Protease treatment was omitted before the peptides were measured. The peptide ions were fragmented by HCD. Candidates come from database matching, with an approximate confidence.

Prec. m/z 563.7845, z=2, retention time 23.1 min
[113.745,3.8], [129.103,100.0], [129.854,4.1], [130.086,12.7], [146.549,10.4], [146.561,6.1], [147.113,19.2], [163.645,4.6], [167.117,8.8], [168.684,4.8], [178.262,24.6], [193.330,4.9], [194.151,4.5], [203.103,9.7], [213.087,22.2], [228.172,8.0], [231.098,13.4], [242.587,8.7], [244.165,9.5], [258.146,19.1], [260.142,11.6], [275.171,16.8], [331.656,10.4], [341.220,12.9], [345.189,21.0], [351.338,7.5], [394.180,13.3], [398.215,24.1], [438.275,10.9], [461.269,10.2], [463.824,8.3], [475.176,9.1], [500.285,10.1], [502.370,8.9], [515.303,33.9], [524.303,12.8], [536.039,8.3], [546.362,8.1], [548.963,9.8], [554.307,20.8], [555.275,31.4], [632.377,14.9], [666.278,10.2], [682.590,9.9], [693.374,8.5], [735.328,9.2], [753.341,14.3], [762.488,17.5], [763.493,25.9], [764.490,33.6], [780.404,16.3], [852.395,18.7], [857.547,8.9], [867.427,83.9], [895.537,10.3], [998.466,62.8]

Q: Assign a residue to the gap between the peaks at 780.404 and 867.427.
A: The gap comes to 87.023. The residue that fits is serine (S), residue mass 87.032.

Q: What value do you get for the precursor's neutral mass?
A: 1125.554 Da, obtained as 2 × (m/z − 1.00728).

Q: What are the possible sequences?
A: KMSSMTSVQK
Estimated confidence: very strong

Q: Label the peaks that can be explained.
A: 129.103 -> y1-H2O | 130.086 -> y1-NH3 | 147.113 -> y1 | 258.146 -> y2-NH3 | 260.142 -> b2 | 275.171 -> y2 | 461.269 -> y4 | 555.275 -> p-NH3++ | 735.328 -> b7-H2O | 780.404 -> y7 | 852.395 -> b8 | 867.427 -> y8 | 998.466 -> y9

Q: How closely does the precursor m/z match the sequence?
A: Referenced to the computed m/z of 563.7834, the error is +2.0 ppm.

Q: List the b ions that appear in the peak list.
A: b2 and b8.